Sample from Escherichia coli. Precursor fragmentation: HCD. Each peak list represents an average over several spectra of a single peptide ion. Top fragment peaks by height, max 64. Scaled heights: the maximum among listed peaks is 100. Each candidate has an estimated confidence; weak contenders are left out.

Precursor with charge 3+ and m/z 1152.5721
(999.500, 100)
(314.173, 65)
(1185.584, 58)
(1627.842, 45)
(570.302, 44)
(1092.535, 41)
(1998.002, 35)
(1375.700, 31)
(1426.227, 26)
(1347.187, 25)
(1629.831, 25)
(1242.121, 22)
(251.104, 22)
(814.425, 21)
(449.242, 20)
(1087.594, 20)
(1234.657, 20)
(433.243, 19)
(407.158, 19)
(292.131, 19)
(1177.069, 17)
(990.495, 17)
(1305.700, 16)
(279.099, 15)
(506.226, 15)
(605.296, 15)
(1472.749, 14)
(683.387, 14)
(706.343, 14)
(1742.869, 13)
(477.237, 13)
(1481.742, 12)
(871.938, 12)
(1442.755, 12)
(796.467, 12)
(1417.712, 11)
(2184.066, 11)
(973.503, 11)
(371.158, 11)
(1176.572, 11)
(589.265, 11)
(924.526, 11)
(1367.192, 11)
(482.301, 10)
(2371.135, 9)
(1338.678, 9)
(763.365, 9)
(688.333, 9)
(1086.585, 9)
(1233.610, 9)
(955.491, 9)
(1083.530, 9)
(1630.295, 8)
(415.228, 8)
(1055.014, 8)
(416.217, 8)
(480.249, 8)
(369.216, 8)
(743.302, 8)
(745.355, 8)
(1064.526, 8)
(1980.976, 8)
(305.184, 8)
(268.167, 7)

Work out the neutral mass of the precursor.
Neutral mass: 3454.694 Da; formula: (m/z − 1.00728) × 3.

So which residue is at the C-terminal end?
Lysine, written K.

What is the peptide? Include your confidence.
VVDYQTGPIIWGEPGTN[+0.9840]GQHAFYQLIHQGTK
Probability correct: 99%

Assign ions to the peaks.
251.104 → int(DY-CO)
268.167 → int(GPI)
279.099 → int(DY)
292.131 → int(YQ)
305.184 → y3
314.173 → b3
369.216 → int(TGPI)
371.158 → int(PGTN[+0.9840])
407.158 → int(DYQ)
415.228 → y4-H2O
416.217 → y4-NH3
433.243 → y4
449.242 → a4
477.237 → b4
506.226 → int(VDYQ)
570.302 → y5
605.296 → b5
683.387 → y6
688.333 → b6-H2O
706.343 → b6
745.355 → b7-H2O
763.365 → b7
796.467 → y7
814.425 → y14 2+
871.938 → y15 2+
924.526 → y8
955.491 → b9-H2O
973.503 → b9
990.495 → y18-H2O 2+
999.500 → y18 2+
1055.014 → y19-H2O 2+
1083.530 → y20-H2O 2+
1086.585 → b10
1087.594 → y9
1092.535 → y20 2+
1177.069 → y21-NH3 2+
1233.610 → y22-NH3 2+
1234.657 → y10
1242.121 → y22 2+
1305.700 → y11
1338.678 → y24-NH3 2+
1347.187 → y24 2+
1367.192 → y25-NH3 2+
1375.700 → y25 2+
1417.712 → y26-NH3 2+
1426.227 → y26 2+
1442.755 → y12
1481.742 → y27-NH3 2+
1627.842 → y14
1742.869 → y15
1980.976 → y18-NH3
1998.002 → y18
2184.066 → y20

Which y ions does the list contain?
y3, y4, y5, y6, y7, y8, y9, y10, y11, y12, y14, y15, y18, y20, y22, y24, y25 and y26.